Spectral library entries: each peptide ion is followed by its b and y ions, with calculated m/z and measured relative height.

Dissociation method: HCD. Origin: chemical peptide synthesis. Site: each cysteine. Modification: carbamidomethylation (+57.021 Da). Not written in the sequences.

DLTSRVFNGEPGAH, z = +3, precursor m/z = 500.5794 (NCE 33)
990.500;2.00 (b9)
819.436;2.00 (b7)
681.295;3.00 (y7)
672.367;4.00 (b6)
637.312;9.00 (b12²⁺)
636.310;50.00 (y12²⁺)
585.786;12.00 (y11²⁺)
573.299;3.00 (b5)
567.252;4.00 (y6)
560.275;1.00 (b10²⁺)
542.270;2.00 (y10²⁺)
381.188;73.00 (y4)
330.166;2.00 (b3)
284.135;7.00 (y3)
229.118;24.00 (b2)
227.114;12.00 (y2)
191.098;11.00 (y4²⁺)
156.077;100.00 (y1)

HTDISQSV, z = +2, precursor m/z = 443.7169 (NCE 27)
769.348;28.00 (b7)
682.315;62.01 (b6)
554.257;39.99 (b5)
467.225;62.99 (b4)
420.209;1.00 (y4)
385.177;8.00 (b7²⁺)
354.141;21.00 (b3)
341.661;2.00 (b6²⁺)
277.632;8.00 (b5²⁺)
239.114;18.01 (b2)
205.118;100.00 (y2)
118.086;52.98 (y1)

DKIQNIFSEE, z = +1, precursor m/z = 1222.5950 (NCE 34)
1107.568;9.72 (y9)
1075.542;18.05 (b9)
946.499;15.28 (b8)
866.389;6.95 (y7)
859.467;44.43 (b7)
738.330;5.55 (y6)
712.399;95.85 (b6)
624.288;8.33 (y5)
599.315;76.37 (b5)
511.203;20.84 (y4)
485.272;100.00 (b4)
364.135;16.66 (y3)
357.213;69.43 (b3)
277.103;8.33 (y2)
244.129;63.87 (b2)
148.060;1.39 (y1)

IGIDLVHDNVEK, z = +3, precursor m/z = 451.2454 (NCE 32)
1068.532;28.56 (y9)
977.505;1.10 (b9)
953.505;12.08 (y8)
840.421;42.85 (y7)
741.353;100.00 (y6)
619.822;60.45 (y11²⁺)
604.294;38.45 (y5)
591.312;14.28 (y10²⁺)
534.770;49.44 (y9²⁺)
489.267;26.37 (y4)
477.256;23.07 (y8²⁺)
420.714;21.97 (y7²⁺)
399.224;29.66 (b4)
375.224;5.49 (y3)
371.180;41.75 (y6²⁺)
276.155;21.97 (y2)
171.113;53.86 (b2)
147.113;37.35 (y1)